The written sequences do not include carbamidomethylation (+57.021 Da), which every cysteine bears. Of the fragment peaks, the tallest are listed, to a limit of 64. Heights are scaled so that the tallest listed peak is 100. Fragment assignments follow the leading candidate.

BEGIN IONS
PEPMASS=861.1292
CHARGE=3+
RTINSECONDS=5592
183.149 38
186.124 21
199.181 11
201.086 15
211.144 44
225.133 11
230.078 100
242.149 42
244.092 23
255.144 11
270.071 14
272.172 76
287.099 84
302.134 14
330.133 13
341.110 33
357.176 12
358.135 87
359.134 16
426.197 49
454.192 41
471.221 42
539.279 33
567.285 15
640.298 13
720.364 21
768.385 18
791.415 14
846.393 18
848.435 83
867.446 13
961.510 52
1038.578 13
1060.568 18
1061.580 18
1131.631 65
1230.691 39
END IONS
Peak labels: 183.149 -> internal LP-CO; 211.144 -> internal LP; 230.078 -> b2+; 242.149 -> internal GAL; 244.092 -> internal DQ; 255.144 -> y2-NH3+; 270.071 -> b3-NH3+; 272.172 -> y2+; 287.099 -> b3+; 302.134 -> internal ATE; 341.110 -> b4-NH3+; 357.176 -> internal DGAL; 358.135 -> b4+; 454.192 -> b5-NH3+; 471.221 -> b5+; 567.285 -> b6-NH3+; 640.298 -> internal PLADDQ; 720.364 -> y6+; 791.415 -> y7+; 848.435 -> y8+; 961.510 -> y9+; 1060.568 -> y10+; 1061.580 -> y10+ iso1; 1131.631 -> y11+; 1230.691 -> y12+
Possible peptides:
1) NDGALLPLADDQKVAVIGAFATEPR - very strong
PTMs: none
Chemical formula: C114H185N31O37
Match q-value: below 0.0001
Neutral mass: 2580.366 Da
Order not shown by the fragments: N1-D2, L6-K13, F20-E23, P24-R25

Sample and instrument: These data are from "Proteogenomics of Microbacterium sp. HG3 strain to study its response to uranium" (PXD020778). Biological source: Microbacterium sp. The digesting enzyme was trypsin. Tandem mass spectra were obtained on Q Exactive HF.